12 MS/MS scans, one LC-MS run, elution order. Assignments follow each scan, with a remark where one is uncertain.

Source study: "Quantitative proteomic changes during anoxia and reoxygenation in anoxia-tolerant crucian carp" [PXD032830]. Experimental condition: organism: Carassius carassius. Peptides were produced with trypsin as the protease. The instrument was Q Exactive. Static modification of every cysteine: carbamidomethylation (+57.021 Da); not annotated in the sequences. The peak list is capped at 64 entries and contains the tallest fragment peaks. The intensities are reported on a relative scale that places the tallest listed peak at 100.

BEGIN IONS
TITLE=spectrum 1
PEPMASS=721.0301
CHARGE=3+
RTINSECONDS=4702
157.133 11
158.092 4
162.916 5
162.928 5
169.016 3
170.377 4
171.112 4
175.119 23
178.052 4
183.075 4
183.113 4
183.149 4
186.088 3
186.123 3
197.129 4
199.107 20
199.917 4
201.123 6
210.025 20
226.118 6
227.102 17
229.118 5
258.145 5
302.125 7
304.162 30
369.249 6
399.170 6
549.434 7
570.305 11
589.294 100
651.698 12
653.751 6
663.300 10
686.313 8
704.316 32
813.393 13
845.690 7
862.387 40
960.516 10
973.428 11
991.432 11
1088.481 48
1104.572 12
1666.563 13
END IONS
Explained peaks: 175.119 [y1 +R]; 304.162 [y2 +E]; 589.294 [y5 +GVE]; 704.316 [y6 +N(+0.98)]; 862.387 [y8 +GT]; 991.432 [y9 +E]; 1088.481 [y10 +P]; 960.516 [b9]; 158.092 [y1-17]; 686.313 [y6-18]; 973.428 [y9-18]; 157.133 [a2]; 171.112 [internal IG]; 186.123 [internal GK]; 199.107 [internal PE-28]; 201.123 [internal VE-28]; 227.102 [internal PE]; 229.118 [internal VE]
Candidate: AIGKDNFTLIPEGTN(+0.98)GVEER 90%
Theoretical neutral mass: 2160.0699 Da; Order not shown by the fragments: A1-L9, G13-T14, G16-E18

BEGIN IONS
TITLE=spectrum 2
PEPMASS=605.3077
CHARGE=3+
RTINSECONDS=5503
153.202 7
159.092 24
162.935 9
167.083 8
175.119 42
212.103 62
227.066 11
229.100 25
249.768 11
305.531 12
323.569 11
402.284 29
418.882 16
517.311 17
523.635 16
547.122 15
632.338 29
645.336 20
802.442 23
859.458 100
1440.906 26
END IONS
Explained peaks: 175.119 [y1 +R]; 402.284 [y3 +VK]; 517.311 [y4 +D]; 632.338 [y5 +D]; 802.442 [y7 +GL]; 859.458 [y8 +G]; 212.103 [b2 +PN]; 159.092 [immonium W]
Candidate: PNISWEDIGGLDDVKR 90%
Theoretical neutral mass: 1812.9006 Da; Order not shown by the fragments: P1-N2, I3-I8, G10-L11, V14-K15

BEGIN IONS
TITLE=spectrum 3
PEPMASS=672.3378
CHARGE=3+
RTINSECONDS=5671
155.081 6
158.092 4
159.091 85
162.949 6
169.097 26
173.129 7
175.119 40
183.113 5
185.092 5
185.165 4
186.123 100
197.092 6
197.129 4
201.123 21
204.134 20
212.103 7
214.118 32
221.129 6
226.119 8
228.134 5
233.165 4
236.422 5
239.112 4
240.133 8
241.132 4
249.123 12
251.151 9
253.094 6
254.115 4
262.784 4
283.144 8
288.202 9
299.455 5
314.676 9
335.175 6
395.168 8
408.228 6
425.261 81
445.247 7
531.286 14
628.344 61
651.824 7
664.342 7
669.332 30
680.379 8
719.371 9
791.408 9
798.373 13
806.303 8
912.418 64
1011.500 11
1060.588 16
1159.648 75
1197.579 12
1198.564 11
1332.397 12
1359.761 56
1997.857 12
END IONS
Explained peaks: 175.119 [y1 +R]; 288.202 [y2 +L]; 425.261 [y3 +H]; 669.332 [y5 +ED]; 335.175 [y5^2]; 798.373 [y6 +E]; 912.418 [y7 +N]; 1011.500 [y8 +V]; 1197.579 [y9 +W]; 719.371 [b6]; 158.092 [y1-17]; 159.091 [immonium W]
Candidate: DNKTFLVWVNEEDHLR 99%
Theoretical neutral mass: 2013.9908 Da; Order not shown by the fragments: D1-L6, E12-D13

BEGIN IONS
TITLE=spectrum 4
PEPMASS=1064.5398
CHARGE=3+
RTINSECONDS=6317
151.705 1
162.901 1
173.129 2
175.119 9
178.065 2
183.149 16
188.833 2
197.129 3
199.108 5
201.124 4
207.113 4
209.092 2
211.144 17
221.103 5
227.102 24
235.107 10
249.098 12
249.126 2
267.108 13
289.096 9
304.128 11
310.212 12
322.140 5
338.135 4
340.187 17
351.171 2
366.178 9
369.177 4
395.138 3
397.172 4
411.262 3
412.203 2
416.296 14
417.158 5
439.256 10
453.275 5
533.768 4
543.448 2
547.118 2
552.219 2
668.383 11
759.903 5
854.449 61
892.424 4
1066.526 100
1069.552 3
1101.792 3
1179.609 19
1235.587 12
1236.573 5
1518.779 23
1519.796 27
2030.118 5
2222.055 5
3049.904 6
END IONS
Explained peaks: 175.119 [y1 +R]; 416.296 [y3 +LK]; 668.383 [y5 +HD]; 854.449 [y7 +GE]; 1066.526 [y9 +PD]; 533.768 [y9^2]; 1179.609 [y10 +L]; 1518.779 [y13 +PEI]; 759.903 [y13^2]; 235.107 [b2 +YA]; 322.140 [b3 +S]; 304.128 [b3-18]; 207.113 [a2]; 173.129 [internal SI-28]; 183.149 [internal PI-28]; 197.129 [internal VP]; 199.108 [internal EP-28]; 201.124 [internal SI]; 209.092 [internal EP-18]; 211.144 [internal PI]; 227.102 [internal EP]; 249.098 [internal EH-18]; 267.108 [internal EH]; 289.096 [internal CQ]; 310.212 [internal IVP]; 340.187 [internal PEI]; 366.178 [internal HDL]; 417.158 [internal CQQ]; 439.256 [internal PIVE]; 1519.796 [y13 iso1]
Candidate: YASICQQN(+0.98)GIVPIVEPEILPDGEHDLKR 80%; else YASICQ(+0.98)QNGIVPIVEPEILPDGEHDLKR 5%; else YASICQQ(+0.98)NGIVPIVEPEILPDGEHDLKR 5%

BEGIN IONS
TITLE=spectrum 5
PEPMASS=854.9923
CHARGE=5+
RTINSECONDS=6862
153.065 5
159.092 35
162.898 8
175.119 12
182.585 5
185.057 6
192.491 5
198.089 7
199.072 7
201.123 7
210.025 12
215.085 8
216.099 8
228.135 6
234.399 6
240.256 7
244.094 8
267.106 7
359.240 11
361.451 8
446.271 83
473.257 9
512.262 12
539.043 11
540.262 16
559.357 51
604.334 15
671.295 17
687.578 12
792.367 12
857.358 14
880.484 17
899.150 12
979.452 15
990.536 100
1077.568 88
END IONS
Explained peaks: 175.119 [y1 +R]; 359.240 [y3 +LA]; 446.271 [y4 +S]; 559.357 [y5 +L]; 990.536 [y9]; 1077.568 [y10 +S]; 540.262 [b5]; 671.295 [b6 +M]; 215.085 [b2-18]; 512.262 [a5]; 198.089 [internal QS-18]; 201.123 [internal TV]; 216.099 [internal QS]; 244.094 [internal DQ]; 159.092 [immonium W]
Candidate: MTVAHMWFDNQIHEADTTEDQSGASFDKSSGTWLSLAR via the M+1 peak 60%

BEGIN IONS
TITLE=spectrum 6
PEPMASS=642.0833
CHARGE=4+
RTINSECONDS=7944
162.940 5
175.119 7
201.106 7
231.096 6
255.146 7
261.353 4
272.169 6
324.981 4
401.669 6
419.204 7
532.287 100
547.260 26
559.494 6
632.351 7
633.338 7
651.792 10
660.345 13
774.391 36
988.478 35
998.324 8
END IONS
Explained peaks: 175.119 [y1 +R]; 272.169 [y2 +P]; 532.287 [y4 +PY]; 419.204 [b3 +RFD]; 547.260 [b5 +GA]; 660.345 [b6 +L]; 774.391 [b7 +N]; 988.478 [b9 +VD]; 255.146 [y2-17]; 632.351 [a6]; 231.096 [internal TE]
Candidate: RFDGALNVDLTEFQTNLVPYPR 90%
Theoretical neutral mass: 2564.3023 Da; Order not shown by the fragments: R1-D3, G4-A5, V8-D9, L10-V18, P19-Y20

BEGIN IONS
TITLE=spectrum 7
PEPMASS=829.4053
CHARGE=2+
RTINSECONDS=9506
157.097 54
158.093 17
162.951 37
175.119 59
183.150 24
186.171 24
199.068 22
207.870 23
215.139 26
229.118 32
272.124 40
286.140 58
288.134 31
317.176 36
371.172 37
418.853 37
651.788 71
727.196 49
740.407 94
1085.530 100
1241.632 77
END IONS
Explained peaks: 175.119 [y1 +R]; 740.407 [y6]; 1241.632 [y11]; 157.097 [b2 +GV]; 286.140 [b3 +E]; 158.093 [y1-17]; 229.118 [internal VE]; 272.124 [internal GVD]
Candidate: GVEMGVDMVFASFIR 90%
Theoretical neutral mass: 1656.8004 Da; Order not shown by the fragments: G1-V2, G5-V9, F10-I14

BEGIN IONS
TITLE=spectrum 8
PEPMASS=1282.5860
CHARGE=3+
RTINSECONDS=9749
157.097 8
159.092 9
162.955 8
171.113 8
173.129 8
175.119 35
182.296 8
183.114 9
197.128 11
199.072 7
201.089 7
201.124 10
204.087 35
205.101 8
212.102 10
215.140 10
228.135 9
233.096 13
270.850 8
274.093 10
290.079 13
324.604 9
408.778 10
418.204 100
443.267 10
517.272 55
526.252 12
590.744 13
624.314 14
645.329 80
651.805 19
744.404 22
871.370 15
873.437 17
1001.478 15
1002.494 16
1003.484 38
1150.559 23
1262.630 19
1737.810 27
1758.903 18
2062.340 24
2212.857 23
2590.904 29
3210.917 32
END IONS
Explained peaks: 175.119 [y1 +R]; 418.204 [y4 +GGE]; 517.272 [y5 +V]; 645.329 [y6 +Q]; 744.404 [y7 +V]; 873.437 [y8 +E]; 1002.494 [y9 +E]; 1262.630 [y11 +LF]; 233.096 [b2 +TM]; 201.089 [y4-17^2]; 205.101 [a2]; 157.097 [internal VG]; 171.113 [internal LG]; 173.129 [internal SI-28]; 183.114 [internal SI-18]; 197.128 [internal LT-18]; 201.124 [internal SI]; 215.140 [internal LT]; 228.135 [internal VQ]; 290.079 [internal CE]
Candidate: TMMACGGSIQTSVGALTDDVLGQCELFEEVQVGGER via the M+1 peak 75%; else TMMACGGSIQ(+0.98)TSVGALTDDVLGQCELFEEVQVGGER 5%; else TMMACGGSIQTSVGALTDDVLGQ(+0.98)CELFEEVQVGGER 5%
The 1 Da shift has two readings: isotope or deamidation.

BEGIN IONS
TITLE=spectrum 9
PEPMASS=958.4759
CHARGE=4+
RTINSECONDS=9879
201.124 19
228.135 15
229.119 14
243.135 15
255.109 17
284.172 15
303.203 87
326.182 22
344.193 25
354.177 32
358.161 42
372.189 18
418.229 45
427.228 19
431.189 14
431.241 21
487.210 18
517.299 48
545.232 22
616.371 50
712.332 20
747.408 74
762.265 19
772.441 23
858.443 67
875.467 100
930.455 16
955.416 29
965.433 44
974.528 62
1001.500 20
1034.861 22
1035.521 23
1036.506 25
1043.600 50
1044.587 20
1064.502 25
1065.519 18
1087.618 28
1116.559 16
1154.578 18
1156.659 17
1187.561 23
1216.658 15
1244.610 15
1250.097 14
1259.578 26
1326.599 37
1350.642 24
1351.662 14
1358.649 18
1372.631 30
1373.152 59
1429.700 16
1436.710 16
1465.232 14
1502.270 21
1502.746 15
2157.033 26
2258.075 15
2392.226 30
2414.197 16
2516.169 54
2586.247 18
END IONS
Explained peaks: 303.203 [y3 +GVK]; 418.229 [y4 +D]; 517.299 [y5 +V]; 616.371 [y6 +V]; 747.408 [y7 +M]; 875.467 [y8 +Q]; 974.528 [y9 +V]; 1087.618 [y10 +L]; 1216.658 [y11 +E]; 2392.226 [y22]; 930.455 [y25^3 +FD(+21.98)I]; 1001.500 [y28^3 +GGV]; 372.189 [b5]; 487.210 [b6 +D]; 1326.599 [b15]; 2516.169 [b26]; 1372.631 [b28^2 +VE]; 858.443 [y8-17]; 255.109 [b4-18]; 354.177 [b5-18]; 712.332 [b9-18]; 344.193 [a5]; 201.124 [internal IS]; 228.135 [internal VQ]; 229.119 [internal EV]; 243.135 [internal EL]; 358.161 [internal EVE]
Candidate: GTGGVDTAAVGGVFDISNADRLGFSEVELVQMVVDGVK + a sodium ion in place of a proton (+21.982 Da) (site open) 40%

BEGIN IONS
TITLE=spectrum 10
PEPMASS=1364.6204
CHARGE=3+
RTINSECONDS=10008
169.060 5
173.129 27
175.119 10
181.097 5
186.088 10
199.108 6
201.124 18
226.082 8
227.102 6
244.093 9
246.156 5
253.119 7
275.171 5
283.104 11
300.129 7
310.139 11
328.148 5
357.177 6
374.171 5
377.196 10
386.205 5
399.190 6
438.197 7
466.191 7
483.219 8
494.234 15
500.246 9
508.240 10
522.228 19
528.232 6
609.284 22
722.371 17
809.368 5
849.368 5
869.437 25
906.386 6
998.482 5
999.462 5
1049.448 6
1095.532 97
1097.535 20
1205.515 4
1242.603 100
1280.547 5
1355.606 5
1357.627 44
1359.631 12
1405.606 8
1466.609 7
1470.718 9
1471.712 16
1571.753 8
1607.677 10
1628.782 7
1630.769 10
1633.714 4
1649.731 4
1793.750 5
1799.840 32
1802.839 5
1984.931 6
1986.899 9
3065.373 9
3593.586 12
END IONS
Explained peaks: 175.119 [y1 +R]; 246.156 [y2 +A]; 377.196 [y3 +M]; 508.240 [y4 +M]; 609.284 [y5 +T]; 722.371 [y6 +L]; 869.437 [y7 +F]; 998.482 [y8 +E]; 1095.532 [y9 +P]; 1242.603 [y10 +F]; 1357.627 [y11 +D]; 1470.718 [y12 +I]; 1571.753 [y13 +T]; 1628.782 [y14 +G]; 1799.840 [y16 +GN]; 201.124 [b2 +SL]; 386.205 [b4 +GQ]; 500.246 [b5 +N]; 1049.448 [b10]; 1405.606 [b13 +LQD]; 1649.731 [b15 +MI]; 483.219 [b5-17]; 809.368 [b8-18]; 173.129 [a2]; 181.097 [internal PT-18]; 186.088 [internal GQ]; 199.108 [internal PT]; 227.102 [internal PE]; 244.093 [internal QD]; 300.129 [internal GQN]; 310.139 [internal PTE-18]; 328.148 [internal PTE]; 357.177 [internal LQD]; 374.171 [internal FPE]; 399.190 [internal PTEA]
Candidate: SLGQNPTEAELQDMINEVDADGNGTIDFPEFLTMMAR and a sodium ion in place of a proton (+21.982 Da), position not fixed by the fragments 90%

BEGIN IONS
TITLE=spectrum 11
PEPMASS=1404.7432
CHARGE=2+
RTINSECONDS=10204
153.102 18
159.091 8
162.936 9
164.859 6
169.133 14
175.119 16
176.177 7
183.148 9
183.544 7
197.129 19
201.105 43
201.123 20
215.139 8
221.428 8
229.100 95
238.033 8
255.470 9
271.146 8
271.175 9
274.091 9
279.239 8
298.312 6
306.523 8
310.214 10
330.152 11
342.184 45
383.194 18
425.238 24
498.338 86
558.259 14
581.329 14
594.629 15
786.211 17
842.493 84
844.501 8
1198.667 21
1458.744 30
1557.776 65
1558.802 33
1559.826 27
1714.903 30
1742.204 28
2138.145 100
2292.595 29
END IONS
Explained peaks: 175.119 [y1 +R]; 498.338 [y4 +PLL]; 842.493 [y7 +CAL]; 1198.667 [y10 +LQD]; 1458.744 [y12 +ME]; 2138.145 [y19]; 558.259 [b5]; 271.175 [y2-17]; 201.123 [a2]; 310.214 [internal LPV]; 342.184 [internal PML]; 425.238 [internal PVLD]; 581.329 [internal PVLDGV]
Candidate: DITPMLPVLDGVVMELQDCALPLLR 90%
Theoretical neutral mass: 2807.4635 Da; Order not shown by the fragments: D1-M5, P7-V13, M14-E15, L16-D18, C19-L21, P22-L24

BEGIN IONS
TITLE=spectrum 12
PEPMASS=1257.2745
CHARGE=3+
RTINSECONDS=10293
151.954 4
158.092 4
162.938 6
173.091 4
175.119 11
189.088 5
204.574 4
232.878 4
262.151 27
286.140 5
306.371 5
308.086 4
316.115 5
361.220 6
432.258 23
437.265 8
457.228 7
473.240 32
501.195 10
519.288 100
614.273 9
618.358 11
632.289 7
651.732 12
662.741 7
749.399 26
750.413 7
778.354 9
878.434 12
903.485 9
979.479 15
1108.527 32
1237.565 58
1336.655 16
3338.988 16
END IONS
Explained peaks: 175.119 [y1 +R]; 262.151 [y2 +S]; 361.220 [y3 +V]; 432.258 [y4 +A]; 519.288 [y5 +S]; 618.358 [y6 +V]; 749.399 [y7 +M]; 878.434 [y8 +E]; 979.479 [y9 +T]; 1108.527 [y10 +E]; 1237.565 [y11 +E]; 1336.655 [y12 +V]; 189.088 [b2 +ST]; 632.289 [b6]; 158.092 [y1-17]; 501.195 [b5-18]; 614.273 [b6-18]; 173.091 [internal TA]; 316.115 [internal AED]; 457.228 [internal EDIV]
Candidate: STDNTIAEDIVELTSEAVTALEQVEETEMVSAVSR via the M+3 peak 90%
Theoretical neutral mass: 3765.7990 Da; Order not shown by the fragments: S1-T2, D3-I6, A7-Q23